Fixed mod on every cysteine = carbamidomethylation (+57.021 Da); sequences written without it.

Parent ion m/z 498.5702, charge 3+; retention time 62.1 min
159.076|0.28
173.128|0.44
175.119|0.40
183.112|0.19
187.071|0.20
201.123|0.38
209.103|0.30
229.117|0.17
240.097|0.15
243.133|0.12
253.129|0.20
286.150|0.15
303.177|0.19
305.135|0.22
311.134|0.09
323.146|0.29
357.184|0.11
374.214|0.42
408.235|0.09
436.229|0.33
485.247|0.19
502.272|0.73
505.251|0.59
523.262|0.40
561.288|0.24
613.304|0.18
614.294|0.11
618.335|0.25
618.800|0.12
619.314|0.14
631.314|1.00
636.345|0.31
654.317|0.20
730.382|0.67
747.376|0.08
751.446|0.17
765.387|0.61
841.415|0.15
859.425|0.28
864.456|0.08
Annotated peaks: 175.119 [y1] | 561.288 [y10++] | 618.800 [y11++] | 654.317 [y12++] | 187.071 [b2] | 240.097 [b3-H2O] | 159.076 [a2]
Peptide matches:
1) DAADTGDRDAFLAR, probability 90%
2) DFSEEVREQAQR, probability 5%
More than one peptide fits the precursor and some of the fragments.
Mods: none
Formula: C61H96N20O24
Calculated monoisotopic mass: 1492.6906 Da
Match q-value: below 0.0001
Protein match: ABC transporter, ATP-binding protein (SPO2672, Q5LQ24)
Position in protein: 64-77
Species: Ruegeria pomeroyi
Observed mass: 1492.689 Da

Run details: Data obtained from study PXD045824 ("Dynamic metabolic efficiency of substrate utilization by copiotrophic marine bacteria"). The study's record names Alteromonas macleodii and Ruegeria pomeroyi DSS-3. Protease for the digest: trypsin. Note that the instrument was Orbitrap Fusion.